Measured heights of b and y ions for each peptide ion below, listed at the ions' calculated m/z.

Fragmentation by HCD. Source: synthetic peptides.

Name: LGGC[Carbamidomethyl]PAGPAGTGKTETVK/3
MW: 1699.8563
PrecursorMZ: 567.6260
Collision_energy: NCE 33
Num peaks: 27
147.113 8 y1
171.113 12 b2
228.134 8 b3
246.181 2 y2
347.229 3 y3
388.165 12 b4
460.756 1 y9++
485.218 1 b5
544.801 8 y11++
556.255 2 b6
573.312 23 y12++
577.319 2 y5
608.830 11 y13++
613.276 3 b7
657.357 100 y14++
728.348 2 b16++
737.372 5 y15++
762.436 3 y7
765.883 6 y16++
794.393 20 y17++
863.483 2 y8
920.505 5 y9
991.542 2 y10
1088.595 4 y11
1145.616 4 y12
1216.653 1 y13
1313.706 2 y14

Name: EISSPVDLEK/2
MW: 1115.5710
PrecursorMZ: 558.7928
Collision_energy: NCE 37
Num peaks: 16
147.113 20 y1
243.134 17 b2
276.155 17 y2
330.166 2 b3
350.697 44 y6++
389.239 33 y3
394.213 3 y7++
494.271 2 y9++
504.266 56 y4
603.335 22 y5
613.319 4 b6
700.388 100 y6
728.346 3 b7
787.420 20 y7
874.452 52 y8
987.536 1 y9

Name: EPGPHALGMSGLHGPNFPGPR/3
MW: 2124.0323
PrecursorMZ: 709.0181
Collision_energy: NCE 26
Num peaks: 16
175.119 4 y1
426.246 11 y4
489.749 55 y9++
546.291 4 y10++
618.318 4 y12++
642.811 13 b13++
671.322 12 b14++
687.357 99 y6
702.357 17 b7
712.349 16 y14++
768.891 18 y15++
784.410 37 y7
804.409 21 y16++
841.432 100 y8
978.490 21 y9
1147.556 10 b12